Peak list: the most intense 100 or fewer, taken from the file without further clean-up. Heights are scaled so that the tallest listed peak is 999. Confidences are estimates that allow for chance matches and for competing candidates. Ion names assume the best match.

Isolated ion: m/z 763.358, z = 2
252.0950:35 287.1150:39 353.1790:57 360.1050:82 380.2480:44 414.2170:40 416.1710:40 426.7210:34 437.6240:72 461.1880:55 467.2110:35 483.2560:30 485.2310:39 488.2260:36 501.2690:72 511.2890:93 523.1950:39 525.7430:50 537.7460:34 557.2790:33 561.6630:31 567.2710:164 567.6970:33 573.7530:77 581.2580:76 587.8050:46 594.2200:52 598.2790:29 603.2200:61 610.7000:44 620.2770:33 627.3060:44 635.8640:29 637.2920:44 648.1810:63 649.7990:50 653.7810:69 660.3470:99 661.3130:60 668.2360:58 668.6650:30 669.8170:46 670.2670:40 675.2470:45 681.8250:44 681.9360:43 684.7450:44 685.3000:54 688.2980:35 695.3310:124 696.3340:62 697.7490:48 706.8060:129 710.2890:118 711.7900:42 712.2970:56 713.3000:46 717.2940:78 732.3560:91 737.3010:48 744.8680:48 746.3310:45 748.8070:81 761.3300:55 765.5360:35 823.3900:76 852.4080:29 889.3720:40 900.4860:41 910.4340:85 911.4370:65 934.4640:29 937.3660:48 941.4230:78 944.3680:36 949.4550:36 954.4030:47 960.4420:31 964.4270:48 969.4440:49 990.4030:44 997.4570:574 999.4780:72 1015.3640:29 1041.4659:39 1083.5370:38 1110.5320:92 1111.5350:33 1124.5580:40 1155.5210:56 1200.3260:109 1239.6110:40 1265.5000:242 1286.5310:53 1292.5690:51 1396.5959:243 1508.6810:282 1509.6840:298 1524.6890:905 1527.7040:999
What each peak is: 416.1710 b4; 567.2710 y5; 598.2790 b6-H2O; 661.3130 y12-H2O 2+; 685.3000 b7-H2O; 695.3310 y6; 696.3340 y6 isotope; 823.3900 y7; 910.4340 y8; 911.4370 y8 isotope; 941.4230 b9-H2O; 997.4570 y9; 1110.5320 y10; 1111.5350 y10 isotope; 1292.5690 b12
Putative IDs: {"EGTQLSSQQSVM[Oxidation]SK": "99%"}
Share of listed intensity explained: 18%; Protein: Protein mono-ADP-ribosyltransferase PARP14 (PARP14, Q460N5); Location: 1387-1400; Protein's organism: Homo sapiens; Residues the ladder does not order: E1-Q4, S10-M12, S13-K14

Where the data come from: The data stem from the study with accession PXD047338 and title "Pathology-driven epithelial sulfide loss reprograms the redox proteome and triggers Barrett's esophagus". The sample derives from Homo sapiens. Recorded for this sample: material: esophageal biopsy. For digestion, trypsin was used. The peptides were measured on timsTOF Pro 2.